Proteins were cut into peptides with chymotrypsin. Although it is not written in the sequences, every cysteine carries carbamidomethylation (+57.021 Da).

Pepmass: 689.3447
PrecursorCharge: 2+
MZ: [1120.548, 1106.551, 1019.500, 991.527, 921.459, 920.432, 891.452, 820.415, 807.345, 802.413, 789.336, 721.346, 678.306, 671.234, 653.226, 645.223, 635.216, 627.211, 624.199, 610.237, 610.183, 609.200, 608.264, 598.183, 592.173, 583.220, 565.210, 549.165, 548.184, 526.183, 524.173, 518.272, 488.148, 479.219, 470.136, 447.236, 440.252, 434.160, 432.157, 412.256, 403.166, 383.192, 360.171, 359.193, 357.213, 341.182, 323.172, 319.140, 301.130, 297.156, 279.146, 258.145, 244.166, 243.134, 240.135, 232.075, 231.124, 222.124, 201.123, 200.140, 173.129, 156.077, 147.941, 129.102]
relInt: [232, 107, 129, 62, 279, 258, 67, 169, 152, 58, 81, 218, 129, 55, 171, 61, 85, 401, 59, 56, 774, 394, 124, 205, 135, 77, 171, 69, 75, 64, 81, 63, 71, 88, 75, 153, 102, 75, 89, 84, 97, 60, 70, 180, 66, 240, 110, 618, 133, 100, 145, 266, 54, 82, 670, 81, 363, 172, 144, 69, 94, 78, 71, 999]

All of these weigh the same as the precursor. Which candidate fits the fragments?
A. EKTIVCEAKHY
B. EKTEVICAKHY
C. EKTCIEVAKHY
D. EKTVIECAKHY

D, peptide EKTVIECAKHY.

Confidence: firm, 99%
Peak assignments: {"b2-H2O": 240.14, "b2": 258.15, "y2-H2O": 301.13, "y2": 319.14, "b3-H2O": 341.18, "b3": 359.19, "int(CAK)": 360.17, "int(IEC)": 403.17, "b4-H2O": 440.25, "y3": 447.24, "y4": 518.27, "y5": 678.31, "y6-H2O": 789.34, "y6": 807.35, "y7": 920.43, "y8": 1019.50, "y9": 1120.55}